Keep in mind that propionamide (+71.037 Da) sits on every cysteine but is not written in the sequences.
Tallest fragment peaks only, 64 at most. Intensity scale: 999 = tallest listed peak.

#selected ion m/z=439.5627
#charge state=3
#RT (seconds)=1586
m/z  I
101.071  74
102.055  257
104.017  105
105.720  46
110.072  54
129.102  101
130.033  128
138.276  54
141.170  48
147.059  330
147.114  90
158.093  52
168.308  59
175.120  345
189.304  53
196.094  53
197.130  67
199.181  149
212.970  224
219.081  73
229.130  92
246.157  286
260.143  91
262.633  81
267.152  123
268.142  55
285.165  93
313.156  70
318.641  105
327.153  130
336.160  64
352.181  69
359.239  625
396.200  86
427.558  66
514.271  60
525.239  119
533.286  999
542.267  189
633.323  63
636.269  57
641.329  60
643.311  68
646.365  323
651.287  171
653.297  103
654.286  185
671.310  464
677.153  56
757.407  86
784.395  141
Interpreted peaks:
175.120 y1
246.157 y2
359.239 y3
533.286 y4
267.152 y4++
646.365 y5
285.165 b2
542.267 b4
671.310 b5
336.160 b5++
784.395 b6
158.093 y1-NH3
229.130 y2-NH3
757.407 y6-H2O
268.142 b2-NH3
396.200 b3-NH3
525.239 b4-NH3
262.633 b4-H2O++
653.297 b5-H2O
654.286 b5-NH3
327.153 b5-H2O++
101.071 a1
514.271 a4
643.311 a5
102.055 immonium E
Peptide: QRQEELCLAR - almost certain
PTMs: only the fixed ones; Formula: C53H93N19O18S; Precursor mass error: -0.3 ppm

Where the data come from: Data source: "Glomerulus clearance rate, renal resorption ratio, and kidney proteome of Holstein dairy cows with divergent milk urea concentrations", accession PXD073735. Source organism: Bos taurus. Sample details: strain: German Holstein; material: kidney cortex and medulla; medium: total mixed ration, 15% crude protein. Peptides were generated by digestion with trypsin. Measurements were performed with Q Exactive HF as the instrument.